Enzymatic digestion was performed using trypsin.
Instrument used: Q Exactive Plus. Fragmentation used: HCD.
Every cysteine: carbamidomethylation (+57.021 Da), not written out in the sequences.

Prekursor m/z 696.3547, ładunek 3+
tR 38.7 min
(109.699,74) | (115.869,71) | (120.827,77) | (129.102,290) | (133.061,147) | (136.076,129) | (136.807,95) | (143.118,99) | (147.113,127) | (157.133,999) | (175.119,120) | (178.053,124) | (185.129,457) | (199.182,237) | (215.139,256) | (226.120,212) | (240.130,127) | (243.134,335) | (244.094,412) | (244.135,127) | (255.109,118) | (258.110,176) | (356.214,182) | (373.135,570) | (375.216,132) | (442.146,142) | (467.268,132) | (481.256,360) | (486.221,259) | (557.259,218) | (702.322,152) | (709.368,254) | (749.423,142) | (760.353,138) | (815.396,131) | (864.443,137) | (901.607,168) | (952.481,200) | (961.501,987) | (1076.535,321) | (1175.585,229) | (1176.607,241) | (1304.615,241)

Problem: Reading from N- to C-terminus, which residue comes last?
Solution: K, that is, lysine.

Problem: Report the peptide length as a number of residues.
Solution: It contains 18 residues.

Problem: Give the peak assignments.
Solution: 147.113 = y1 +K, 749.423 = y6, 375.216 = y6++, 864.443 = y7 +D, 961.501 = y8 +P, 481.256 = y8++, 1076.535 = y9 +D, 1175.585 = y10 +V, 709.368 = y12++ +IE, 185.129 = b2 +AL, 557.259 = b5 +DQE, 129.102 = y1-H2O, 157.133 = a2, 215.139 = internal EI-CO, 243.134 = internal EI, 244.094 = internal DQ, 258.110 = internal QE, 373.135 = internal DQE, 486.221 = internal LDQE

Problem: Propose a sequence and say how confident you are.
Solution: ALDQEIIEVDPDTKEMLK (99%)